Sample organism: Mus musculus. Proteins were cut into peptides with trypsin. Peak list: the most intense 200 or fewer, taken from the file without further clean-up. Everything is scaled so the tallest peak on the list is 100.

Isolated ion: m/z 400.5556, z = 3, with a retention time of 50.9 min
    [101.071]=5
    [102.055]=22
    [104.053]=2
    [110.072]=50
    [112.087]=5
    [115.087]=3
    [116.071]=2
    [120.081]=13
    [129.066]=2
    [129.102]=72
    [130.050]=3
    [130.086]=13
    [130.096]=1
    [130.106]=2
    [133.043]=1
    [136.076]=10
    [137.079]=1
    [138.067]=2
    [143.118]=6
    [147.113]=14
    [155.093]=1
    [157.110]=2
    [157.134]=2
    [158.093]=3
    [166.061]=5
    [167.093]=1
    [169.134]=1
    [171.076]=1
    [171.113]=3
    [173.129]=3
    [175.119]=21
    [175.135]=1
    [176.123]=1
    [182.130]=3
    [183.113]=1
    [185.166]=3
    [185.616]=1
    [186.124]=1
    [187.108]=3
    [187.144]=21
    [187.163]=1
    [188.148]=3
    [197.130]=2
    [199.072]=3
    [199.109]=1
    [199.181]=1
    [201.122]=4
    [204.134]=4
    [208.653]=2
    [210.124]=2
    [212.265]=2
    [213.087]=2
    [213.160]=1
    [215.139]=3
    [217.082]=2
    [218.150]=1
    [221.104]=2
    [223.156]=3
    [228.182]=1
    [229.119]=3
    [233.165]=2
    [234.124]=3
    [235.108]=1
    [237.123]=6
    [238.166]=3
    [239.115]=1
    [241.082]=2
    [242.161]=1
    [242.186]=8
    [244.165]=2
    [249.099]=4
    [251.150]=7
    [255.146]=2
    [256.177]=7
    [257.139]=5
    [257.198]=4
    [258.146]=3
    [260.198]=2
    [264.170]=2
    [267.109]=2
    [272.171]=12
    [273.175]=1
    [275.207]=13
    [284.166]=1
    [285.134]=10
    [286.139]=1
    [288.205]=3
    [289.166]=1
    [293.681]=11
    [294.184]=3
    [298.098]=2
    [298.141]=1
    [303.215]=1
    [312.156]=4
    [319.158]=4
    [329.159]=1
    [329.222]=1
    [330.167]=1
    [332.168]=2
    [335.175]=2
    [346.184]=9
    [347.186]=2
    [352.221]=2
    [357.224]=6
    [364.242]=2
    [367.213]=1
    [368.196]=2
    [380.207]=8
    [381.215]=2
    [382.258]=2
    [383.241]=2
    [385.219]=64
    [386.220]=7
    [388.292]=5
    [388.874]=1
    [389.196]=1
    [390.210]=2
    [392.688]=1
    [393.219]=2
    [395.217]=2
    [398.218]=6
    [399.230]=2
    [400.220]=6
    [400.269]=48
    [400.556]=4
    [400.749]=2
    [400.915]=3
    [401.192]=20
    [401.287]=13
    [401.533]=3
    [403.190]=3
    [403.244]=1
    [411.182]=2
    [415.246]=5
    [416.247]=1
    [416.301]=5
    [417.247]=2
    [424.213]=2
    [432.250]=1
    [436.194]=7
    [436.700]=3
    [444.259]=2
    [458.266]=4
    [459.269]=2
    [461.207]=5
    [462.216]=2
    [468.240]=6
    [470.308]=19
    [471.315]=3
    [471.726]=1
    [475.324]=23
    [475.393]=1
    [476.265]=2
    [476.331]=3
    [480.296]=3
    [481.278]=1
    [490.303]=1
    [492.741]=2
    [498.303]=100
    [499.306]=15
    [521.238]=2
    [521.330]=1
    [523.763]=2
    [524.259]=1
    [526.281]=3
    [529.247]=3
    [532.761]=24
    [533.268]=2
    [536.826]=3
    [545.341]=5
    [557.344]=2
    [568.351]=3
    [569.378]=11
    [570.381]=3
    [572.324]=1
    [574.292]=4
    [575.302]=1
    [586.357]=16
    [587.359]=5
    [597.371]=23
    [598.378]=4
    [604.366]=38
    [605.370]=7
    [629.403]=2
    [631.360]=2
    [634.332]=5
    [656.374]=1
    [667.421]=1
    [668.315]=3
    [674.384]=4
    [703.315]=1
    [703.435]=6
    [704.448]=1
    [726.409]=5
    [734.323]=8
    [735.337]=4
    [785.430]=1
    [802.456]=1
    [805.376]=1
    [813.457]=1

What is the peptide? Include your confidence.
HFLQEELRK
Estimated probability: 0.99

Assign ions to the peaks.
147.113: y1; 303.215: y2; 416.301: y3; 208.653: y3 2+; 545.341: y4; 674.384: y5; 458.266: y7 2+; 285.134: b2; 398.218: b3; 526.281: b4; 392.688: b6 2+; 129.102: y1-H2O; 130.086: y1-NH3; 264.170: y4-H2O 2+; 656.374: y5-H2O; 380.207: b3-H2O; 319.158: b5-H2O 2+; 257.139: a2; 400.556: parent 3+; 101.071: Q immonium; 102.055: E immonium; 110.072: H immonium; 112.087: R-NH3 immonium; 120.081: F immonium; 286.139: b2 M+1; 381.215: b3-H2O M+1
Looks chimeric with: RVELVESLKK [z=3] - 256.177: b2; 275.207: y2; 385.219: b3; 388.292: y3; 475.324: y4; 498.303: b4; 597.371: b5; 604.366: y5; 703.435: y6